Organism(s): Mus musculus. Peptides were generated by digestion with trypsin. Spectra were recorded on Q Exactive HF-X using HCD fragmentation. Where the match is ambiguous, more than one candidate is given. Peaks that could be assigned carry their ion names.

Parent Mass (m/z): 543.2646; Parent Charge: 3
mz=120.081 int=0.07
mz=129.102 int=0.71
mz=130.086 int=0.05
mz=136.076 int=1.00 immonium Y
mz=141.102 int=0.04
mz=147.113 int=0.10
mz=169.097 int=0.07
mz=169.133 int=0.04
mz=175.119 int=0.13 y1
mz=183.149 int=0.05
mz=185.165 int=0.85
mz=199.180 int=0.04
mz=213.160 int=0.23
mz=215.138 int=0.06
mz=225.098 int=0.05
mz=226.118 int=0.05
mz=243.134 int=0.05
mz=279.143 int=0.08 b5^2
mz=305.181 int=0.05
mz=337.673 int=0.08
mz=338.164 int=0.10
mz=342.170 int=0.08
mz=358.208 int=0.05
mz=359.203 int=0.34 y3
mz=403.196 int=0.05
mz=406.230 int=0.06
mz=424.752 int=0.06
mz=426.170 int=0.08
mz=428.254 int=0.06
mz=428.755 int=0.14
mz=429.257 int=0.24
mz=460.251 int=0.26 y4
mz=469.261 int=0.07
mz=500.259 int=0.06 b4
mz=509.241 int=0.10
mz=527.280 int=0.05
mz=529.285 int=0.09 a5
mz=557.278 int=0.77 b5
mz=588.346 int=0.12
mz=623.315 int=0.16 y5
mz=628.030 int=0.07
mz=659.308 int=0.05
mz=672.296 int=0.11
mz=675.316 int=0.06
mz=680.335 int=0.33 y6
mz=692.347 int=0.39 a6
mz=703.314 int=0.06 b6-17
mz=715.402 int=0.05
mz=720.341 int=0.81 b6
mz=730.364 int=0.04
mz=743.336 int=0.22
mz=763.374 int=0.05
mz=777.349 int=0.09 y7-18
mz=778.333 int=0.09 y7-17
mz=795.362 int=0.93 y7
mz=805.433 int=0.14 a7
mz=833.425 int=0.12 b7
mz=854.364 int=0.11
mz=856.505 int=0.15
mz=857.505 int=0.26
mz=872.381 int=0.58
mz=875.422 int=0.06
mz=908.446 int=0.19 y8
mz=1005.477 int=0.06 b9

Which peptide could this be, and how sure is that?
* RQTNGYLN[+0.9840]GYTPSR	99%

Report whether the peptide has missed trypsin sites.
The enzyme failed to cut after R1, giving a count of 1.

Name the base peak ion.
At m/z 136.076: immonium Y, corresponding to the immonium ion of tyrosine.

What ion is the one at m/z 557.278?
The peak at m/z 557.278 is the ion b5, which here means the first 5 residues (RQTNG), charge 1+.

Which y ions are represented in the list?
y1, y3, y4, y5, y6, y7 and y8.